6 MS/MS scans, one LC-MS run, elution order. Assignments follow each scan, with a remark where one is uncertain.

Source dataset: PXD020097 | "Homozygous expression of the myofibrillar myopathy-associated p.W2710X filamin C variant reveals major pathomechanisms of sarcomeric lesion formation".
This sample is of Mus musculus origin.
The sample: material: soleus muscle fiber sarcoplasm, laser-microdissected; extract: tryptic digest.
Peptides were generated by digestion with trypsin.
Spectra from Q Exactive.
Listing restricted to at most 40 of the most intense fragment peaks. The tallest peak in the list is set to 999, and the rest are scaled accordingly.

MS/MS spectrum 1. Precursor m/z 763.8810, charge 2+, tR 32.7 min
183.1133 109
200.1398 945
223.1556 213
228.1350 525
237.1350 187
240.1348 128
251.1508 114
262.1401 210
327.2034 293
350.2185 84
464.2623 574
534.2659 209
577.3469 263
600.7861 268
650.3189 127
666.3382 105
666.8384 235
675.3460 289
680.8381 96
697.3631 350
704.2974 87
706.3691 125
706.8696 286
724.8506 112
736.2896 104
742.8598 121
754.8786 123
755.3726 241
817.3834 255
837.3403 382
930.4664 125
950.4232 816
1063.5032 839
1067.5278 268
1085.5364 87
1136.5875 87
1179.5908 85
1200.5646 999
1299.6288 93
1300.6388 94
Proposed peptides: {"NLVHIITHGEEKD with a sodium ion in place of a proton (+21.982 Da); the site is not settled": "90%"}
Protein match: Myosin regulatory light chain 2, ventricular/cardiac muscle isoform (Myl2, P51667)
Fragment annotation: 200.1398 = a2; 223.1556 = int(HI-28); 228.1350 = b2; 237.1350 = int(VH); 251.1508 = int(HI); 262.1401 = y2; 327.2034 = b3; 350.2185 = int(LVH); 464.2623 = b4; 577.3469 = b5; 600.7861 = y10^2; 650.3189 = y11^2; 697.3631 = b12^2; 736.2896 = y6; 754.8786 = precursor-18^2; 755.3726 = precursor-17^2; 837.3403 = y7; 950.4232 = y8; 1063.5032 = y9; 1200.5646 = y10; 1299.6288 = y11; 1300.6388 = y11 iso1

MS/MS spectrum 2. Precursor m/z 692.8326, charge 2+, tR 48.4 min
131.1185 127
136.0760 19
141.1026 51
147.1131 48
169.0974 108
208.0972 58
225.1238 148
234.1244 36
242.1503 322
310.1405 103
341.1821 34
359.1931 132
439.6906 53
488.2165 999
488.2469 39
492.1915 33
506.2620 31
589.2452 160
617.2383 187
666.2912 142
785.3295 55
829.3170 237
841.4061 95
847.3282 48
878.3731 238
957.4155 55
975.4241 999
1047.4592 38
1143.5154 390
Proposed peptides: {"IQPAPPDC[+57.0215]FPDK": "99%"}
Chemical formula: C62H93N15O19S
Monoisotopic mass: 1383.6493 Da
Protein match: Filamin-C (Flnc, Q8VHX6)
Fragment annotation: 141.1026 = int(PA-28); 147.1131 = y1; 169.0974 = int(PA); 225.1238 = b2-17; 242.1503 = b2; 310.1405 = int(PPD); 341.1821 = y3-18; 359.1931 = y3; 439.6906 = y7^2; 488.2165 = y8^2; 488.2469 = y4-18; 506.2620 = y4; 617.2383 = int(PPDC[+57.0215]F); 666.2912 = y5; 878.3731 = y7; 957.4155 = y8-18; 975.4241 = y8; 1143.5154 = y10

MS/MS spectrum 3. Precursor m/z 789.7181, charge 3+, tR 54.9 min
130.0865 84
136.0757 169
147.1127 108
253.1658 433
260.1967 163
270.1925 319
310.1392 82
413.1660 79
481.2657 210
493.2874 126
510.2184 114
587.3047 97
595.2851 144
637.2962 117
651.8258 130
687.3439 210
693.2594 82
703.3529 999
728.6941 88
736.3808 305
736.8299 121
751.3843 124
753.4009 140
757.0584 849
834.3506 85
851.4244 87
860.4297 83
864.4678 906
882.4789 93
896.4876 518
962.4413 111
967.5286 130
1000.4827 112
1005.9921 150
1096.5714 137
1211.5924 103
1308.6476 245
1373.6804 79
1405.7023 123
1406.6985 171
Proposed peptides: {"LRPGS[+79.9663]GGEKPPDEAPFTYQLK": "95%"}
Chemical formula: C103H160N27O35P
Monoisotopic mass: 2366.1308 Da
Protein match: Titin (Ttn, A2ASS6)
Fragment annotation: 130.0865 = y1-17; 136.0757 = Y immonium; 147.1127 = y1; 253.1658 = b2-17; 260.1967 = y2; 270.1925 = b2; 310.1392 = int(PPD); 413.1660 = int(PDEA); 481.2657 = b10-98^2; 493.2874 = b5-98; 510.2184 = int(PPDEA); 587.3047 = b12-98^2; 637.2962 = int(PFTYQ); 651.8258 = b13-98^2; 687.3439 = b14-98^2; 703.3529 = y12^2; 736.3808 = b8-98; 757.0584 = precursor-98^3; 834.3506 = b8; 851.4244 = y15-18^2; 860.4297 = y15^2; 864.4678 = b9-98; 896.4876 = y7; 962.4413 = b9; 967.5286 = y8; 1000.4827 = y19-98^2; 1096.5714 = y9; 1211.5924 = y10; 1308.6476 = y11; 1373.6804 = b14-98; 1405.7023 = y12; 1406.6985 = y12 iso1

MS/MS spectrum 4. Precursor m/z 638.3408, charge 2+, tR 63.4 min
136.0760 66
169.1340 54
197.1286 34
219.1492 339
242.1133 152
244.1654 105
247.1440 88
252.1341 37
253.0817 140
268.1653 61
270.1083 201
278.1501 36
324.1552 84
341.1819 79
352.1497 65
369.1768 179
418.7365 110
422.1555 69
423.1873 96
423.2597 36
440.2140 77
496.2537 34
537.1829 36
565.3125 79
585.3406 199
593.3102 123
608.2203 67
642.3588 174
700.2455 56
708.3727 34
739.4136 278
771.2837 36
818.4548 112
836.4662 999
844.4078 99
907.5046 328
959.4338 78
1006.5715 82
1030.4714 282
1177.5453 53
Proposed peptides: {"[+57.0215]-DPVAPPGPPFPK": "55%", "D[+57.0215]PVAPPGPPFPK": "10%"}
The peaks do not settle the modification site.
Fragment annotation, taking the likeliest candidate: 169.1340 = int(PV-28); 197.1286 = int(PV); 242.1133 = a2; 244.1654 = y2; 252.1341 = int(PPG); 268.1653 = int(PVA); 270.1083 = b2; 341.1819 = a3; 369.1768 = b3; 418.7365 = y8^2; 440.2140 = b4; 496.2537 = int(PGPPF); 585.3406 = y5; 593.3102 = int(PPGPPF); 642.3588 = y6; 739.4136 = y7; 836.4662 = y8; 907.5046 = y9; 1006.5715 = y10

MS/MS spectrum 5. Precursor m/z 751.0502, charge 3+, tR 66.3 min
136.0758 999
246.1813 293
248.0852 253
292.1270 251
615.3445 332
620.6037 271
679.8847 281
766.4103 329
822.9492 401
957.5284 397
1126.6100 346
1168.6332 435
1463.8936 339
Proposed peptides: {"SGGNYQISYLENSAH[+57.0215]LTIVK": "30%", "SGGNYQISYLE[+57.0215]NSAHLTIVK": "5%"}
The peaks do not settle the modification site.
Fragment annotation, taking the likeliest candidate: 136.0758 = Y immonium; 246.1813 = y2; 292.1270 = int(YQ); 766.4103 = y13^2; 822.9492 = y14^2; 1168.6332 = y10

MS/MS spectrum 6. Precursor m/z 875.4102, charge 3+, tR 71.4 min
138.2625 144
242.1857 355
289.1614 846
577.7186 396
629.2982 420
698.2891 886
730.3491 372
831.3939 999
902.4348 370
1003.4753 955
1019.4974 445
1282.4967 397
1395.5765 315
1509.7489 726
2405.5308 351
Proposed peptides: {"C[+57.0215]Q[-17.0265]LSHEGC[+57.0215]QAQLLITATTPQDGGR": "15%", "C[+57.0215]QLSHEGC[+57.0215]Q[-17.0265]AQLLITATTPQDGGR": "15%"}
The peaks do not settle the modification site.
Fragment annotation, taking the likeliest candidate: 289.1614 = y3; 577.7186 = b10^2; 629.2982 = y6; 698.2891 = b12^2; 730.3491 = y7; 831.3939 = y8; 902.4348 = y9; 1003.4753 = y10; 1282.4967 = b11; 1395.5765 = b12